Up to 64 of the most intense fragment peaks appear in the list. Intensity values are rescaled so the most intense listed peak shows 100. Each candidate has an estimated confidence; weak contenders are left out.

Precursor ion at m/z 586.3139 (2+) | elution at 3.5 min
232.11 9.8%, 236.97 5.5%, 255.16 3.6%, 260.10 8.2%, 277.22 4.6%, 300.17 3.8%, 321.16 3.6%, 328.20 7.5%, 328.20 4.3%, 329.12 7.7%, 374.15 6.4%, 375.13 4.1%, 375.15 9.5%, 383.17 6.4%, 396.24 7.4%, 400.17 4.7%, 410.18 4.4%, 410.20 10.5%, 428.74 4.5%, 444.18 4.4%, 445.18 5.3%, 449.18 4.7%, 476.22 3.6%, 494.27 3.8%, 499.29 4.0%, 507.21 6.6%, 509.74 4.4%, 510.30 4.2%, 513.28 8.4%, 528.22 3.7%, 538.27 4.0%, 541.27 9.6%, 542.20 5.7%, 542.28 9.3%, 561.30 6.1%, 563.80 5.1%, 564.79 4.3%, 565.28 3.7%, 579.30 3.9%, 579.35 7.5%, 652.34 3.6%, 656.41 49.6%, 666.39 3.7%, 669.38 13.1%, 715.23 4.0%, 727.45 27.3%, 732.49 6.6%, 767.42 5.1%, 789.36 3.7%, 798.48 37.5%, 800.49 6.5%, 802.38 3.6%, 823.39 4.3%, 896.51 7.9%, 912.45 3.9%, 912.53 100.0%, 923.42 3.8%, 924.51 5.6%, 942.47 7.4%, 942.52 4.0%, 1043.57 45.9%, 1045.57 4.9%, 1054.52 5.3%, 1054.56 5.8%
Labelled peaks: y(9) at 912.53, y(6) at 656.41, y(10) at 1043.57, y(8) at 798.48, y(7) at 727.45, a(2) at 232.11, b(2) at 260.10, b(3) at 374.15, b(4) at 445.18
Shortlist:
1. (+57.02)-AMNAAGNLKPK, probability 50%
2. AM(+57.02)NAAGNLKPK, probability 35%
The fragments leave the site open.
Measured neutral mass: 1170.613 Da

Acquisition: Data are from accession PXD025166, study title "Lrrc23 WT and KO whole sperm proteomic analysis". Species of origin: Mus musculus. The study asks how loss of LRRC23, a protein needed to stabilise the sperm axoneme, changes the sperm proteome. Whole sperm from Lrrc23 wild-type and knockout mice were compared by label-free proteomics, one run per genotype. Sample details: material: sperm; genotype: wild type; extract: urea lysate, trypsin digest. For digestion, trypsin was used. Recorded on timsTOF Pro.